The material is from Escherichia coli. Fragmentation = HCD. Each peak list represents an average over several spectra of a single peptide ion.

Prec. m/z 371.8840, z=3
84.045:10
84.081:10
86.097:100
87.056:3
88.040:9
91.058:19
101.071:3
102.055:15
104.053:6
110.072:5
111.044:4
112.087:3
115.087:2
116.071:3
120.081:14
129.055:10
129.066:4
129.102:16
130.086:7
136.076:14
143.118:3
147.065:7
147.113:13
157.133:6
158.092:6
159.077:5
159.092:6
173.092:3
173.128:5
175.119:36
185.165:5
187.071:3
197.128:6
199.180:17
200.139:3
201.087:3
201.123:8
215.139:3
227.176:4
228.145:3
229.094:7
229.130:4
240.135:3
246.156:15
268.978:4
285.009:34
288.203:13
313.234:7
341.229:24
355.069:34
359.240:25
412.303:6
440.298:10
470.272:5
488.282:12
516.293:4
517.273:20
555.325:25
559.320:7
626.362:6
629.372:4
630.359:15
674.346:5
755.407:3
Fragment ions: 86.097 -> immonium L/I; 175.119 -> y(1)+; 555.325 -> b(5)+; 359.240 -> y(3)+; 341.229 -> b(3)+; 246.156 -> y(2)+; 102.055 -> immonium E; 488.282 -> y(4)+; 440.298 -> b(4)+; 84.045 -> immonium E-H2O; 88.040 -> immonium D; 313.234 -> a(3)+; 559.320 -> y(5)+; 412.303 -> a(4)+; 626.362 -> b(6)+; 158.092 -> y(1)-NH3+; 674.346 -> y(6)+; 470.272 -> y(4)-H2O+; 159.077 -> internal DA-CO; 229.130 -> y(2)-NH3+; 173.092 -> internal AE-CO; 112.087 -> immonium R-NH3; 228.145 -> b(2)+; 201.087 -> internal AE; 755.407 -> b(7)+; 187.071 -> internal DA
Suggested sequence: RALVDAELAR [99%]
Modifications: none
Species: Escherichia coli